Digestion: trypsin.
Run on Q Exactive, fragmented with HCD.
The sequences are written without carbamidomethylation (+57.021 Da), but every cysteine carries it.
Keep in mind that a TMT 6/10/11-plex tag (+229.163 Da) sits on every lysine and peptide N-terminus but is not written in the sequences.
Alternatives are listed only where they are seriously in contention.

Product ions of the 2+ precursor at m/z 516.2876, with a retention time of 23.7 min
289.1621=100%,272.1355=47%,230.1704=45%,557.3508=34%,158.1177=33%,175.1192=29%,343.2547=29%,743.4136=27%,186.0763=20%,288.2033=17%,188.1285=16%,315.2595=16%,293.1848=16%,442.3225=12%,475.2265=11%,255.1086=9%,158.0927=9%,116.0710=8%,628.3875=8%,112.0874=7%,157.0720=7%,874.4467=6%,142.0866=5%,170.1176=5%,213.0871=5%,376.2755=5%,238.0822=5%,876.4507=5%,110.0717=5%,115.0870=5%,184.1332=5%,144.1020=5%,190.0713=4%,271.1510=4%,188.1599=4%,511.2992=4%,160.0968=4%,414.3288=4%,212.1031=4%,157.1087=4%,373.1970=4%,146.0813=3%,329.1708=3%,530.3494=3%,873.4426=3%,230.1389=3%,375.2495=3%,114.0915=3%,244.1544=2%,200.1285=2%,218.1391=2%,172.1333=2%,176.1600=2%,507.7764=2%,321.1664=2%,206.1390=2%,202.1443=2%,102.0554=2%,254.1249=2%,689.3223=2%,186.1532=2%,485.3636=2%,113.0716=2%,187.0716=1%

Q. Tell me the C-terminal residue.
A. The residue is arginine (R).

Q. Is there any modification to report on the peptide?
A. No, nothing to report.

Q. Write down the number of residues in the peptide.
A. It has 7 residues.

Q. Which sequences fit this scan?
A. LVDADNR
ID confidence: 98%

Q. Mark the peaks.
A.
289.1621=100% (y(2)),272.1355=47% (y(2)-17),230.1704=45% (intact tag),557.3508=34% (b(3)),158.1177=33% (?),175.1192=29% (y(1)),343.2547=29% (b(1)),743.4136=27% (b(5)),186.0763=20% (?),288.2033=17% (?),188.1285=16% (?),315.2595=16% (a(1)),293.1848=16% (?),442.3225=12% (b(2)),475.2265=11% (y(4)),255.1086=9% (?),158.0927=9% (y(1)-17),116.0710=8% (?),628.3875=8% (b(4)),112.0874=7% (imm(R-17)),157.0720=7% (?),874.4467=6% (?),142.0866=5% (?),170.1176=5% (?),213.0871=5% (?),376.2755=5% (?),238.0822=5% (?),876.4507=5% (?),110.0717=5% (?),115.0870=5% (?),184.1332=5% (?),144.1020=5% (?),190.0713=4% (?),271.1510=4% (y(2)-18),188.1599=4% (?),511.2992=4% (?),160.0968=4% (?),414.3288=4% (a(2)),212.1031=4% (?),157.1087=4% (y(1)-18),373.1970=4% (?),146.0813=3% (?),329.1708=3% (?),530.3494=3% (?),873.4426=3% (?),230.1389=3% (?),375.2495=3% (?),114.0915=3% (?),244.1544=2% (?),200.1285=2% (?),218.1391=2% (?),172.1333=2% (?),176.1600=2% (?),507.7764=2% (p-17^2),321.1664=2% (?),206.1390=2% (?),202.1443=2% (?),102.0554=2% (?),254.1249=2% (?),689.3223=2% (y(6)),186.1532=2% (?),485.3636=2% (?),113.0716=2% (?),187.0716=1% (DA internal)